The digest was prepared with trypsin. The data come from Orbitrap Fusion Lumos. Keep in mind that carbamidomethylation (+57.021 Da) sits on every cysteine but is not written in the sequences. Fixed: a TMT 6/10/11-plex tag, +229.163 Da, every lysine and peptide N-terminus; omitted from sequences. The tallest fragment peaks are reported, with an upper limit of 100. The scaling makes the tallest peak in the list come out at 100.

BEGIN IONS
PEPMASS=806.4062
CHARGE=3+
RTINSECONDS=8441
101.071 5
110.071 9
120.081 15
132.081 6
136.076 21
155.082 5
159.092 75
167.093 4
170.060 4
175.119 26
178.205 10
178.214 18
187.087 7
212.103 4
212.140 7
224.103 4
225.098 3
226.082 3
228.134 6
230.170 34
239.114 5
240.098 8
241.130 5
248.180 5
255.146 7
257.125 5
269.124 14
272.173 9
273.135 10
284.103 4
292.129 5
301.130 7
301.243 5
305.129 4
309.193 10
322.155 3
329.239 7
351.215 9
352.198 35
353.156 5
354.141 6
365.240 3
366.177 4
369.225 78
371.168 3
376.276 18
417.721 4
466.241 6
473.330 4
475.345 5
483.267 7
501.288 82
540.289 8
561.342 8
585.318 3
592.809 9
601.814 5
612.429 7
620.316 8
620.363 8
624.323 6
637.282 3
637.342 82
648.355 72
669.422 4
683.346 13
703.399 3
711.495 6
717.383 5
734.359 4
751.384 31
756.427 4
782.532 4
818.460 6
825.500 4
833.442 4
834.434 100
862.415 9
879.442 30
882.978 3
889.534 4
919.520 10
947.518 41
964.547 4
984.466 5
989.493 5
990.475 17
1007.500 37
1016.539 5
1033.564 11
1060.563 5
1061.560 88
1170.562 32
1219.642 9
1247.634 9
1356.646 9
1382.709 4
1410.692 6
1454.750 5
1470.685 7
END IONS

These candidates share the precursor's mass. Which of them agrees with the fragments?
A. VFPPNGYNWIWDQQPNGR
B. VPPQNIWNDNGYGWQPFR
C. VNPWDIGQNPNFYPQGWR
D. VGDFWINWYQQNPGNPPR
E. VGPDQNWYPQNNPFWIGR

Candidate D. Matching the b and y ions to the spectrum gives 2 for A, 2 for B, 2 for C, 20 for D and 2 for E.

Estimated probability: 0.99
Fragment matches:
b5: 834.434
b7: 1061.560
y6: 637.342
b3: 501.288
y3: 369.225
W immonium: 159.092
b4: 648.355
b6: 947.518
y9: 1007.500
y3-NH3: 352.198
tag ion: 230.170
y10: 1170.562
y7: 751.384
y8: 879.442
y1: 175.119
Y immonium: 136.076
y9-NH3: 990.475
F immonium: 120.081
internal-NPG: 269.124
a7: 1033.564
a6: 919.520
internal-NW-CO: 273.135
y2: 272.173
y8-NH3: 862.415
b8: 1247.634
y11: 1356.646
a8: 1219.642
y3-H2O: 351.215
y6-NH3: 620.316
y5: 540.289
a4: 620.363
internal-NW: 301.130
y2-NH3: 255.146
y4: 483.267
y12: 1470.685
b1: 329.239
y4-NH3: 466.241
b9: 1410.692
internal-IN: 228.134
a1: 301.243
Q immonium: 101.071
internal-YQ: 292.129
internal-QQ: 257.125
internal-PG: 155.082
internal-NP: 212.103
a9: 1382.709
y7-NH3: 734.359
internal-PGNP: 366.177
internal-QQN: 371.168